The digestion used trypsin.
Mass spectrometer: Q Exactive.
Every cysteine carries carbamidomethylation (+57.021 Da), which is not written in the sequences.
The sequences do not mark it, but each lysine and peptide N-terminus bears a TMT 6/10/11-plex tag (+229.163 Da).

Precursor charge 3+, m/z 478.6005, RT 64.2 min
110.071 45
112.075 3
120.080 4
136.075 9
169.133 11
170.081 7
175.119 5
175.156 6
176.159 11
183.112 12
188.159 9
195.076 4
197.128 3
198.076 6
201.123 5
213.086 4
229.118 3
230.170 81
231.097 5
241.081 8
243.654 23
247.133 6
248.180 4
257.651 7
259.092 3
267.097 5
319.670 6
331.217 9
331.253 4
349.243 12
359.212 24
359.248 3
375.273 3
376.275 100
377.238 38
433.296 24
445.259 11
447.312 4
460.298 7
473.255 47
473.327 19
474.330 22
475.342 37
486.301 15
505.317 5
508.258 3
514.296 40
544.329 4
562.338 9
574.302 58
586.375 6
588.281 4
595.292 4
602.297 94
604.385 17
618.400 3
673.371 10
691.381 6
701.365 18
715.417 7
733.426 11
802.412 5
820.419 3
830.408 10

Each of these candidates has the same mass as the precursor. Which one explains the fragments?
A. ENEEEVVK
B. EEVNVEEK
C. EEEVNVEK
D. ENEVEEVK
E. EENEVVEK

D.

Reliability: firm, 99%
Peak labels:
376.275	y1
602.297	b3
230.170	tag ion
574.302	a3
473.255	b2
475.342	y2
359.212	b1
701.365	b4
604.385	y3
445.259	a2
733.426	y4
673.371	a4
830.408	b5
331.217	a1
241.081	internal-EE-H2O
715.417	y4-H2O
586.375	y3-H2O
231.097	internal-EE-CO
802.412	a5
201.123	internal-EV-CO
259.092	internal-EE
229.118	internal-EV
359.248	y1-NH3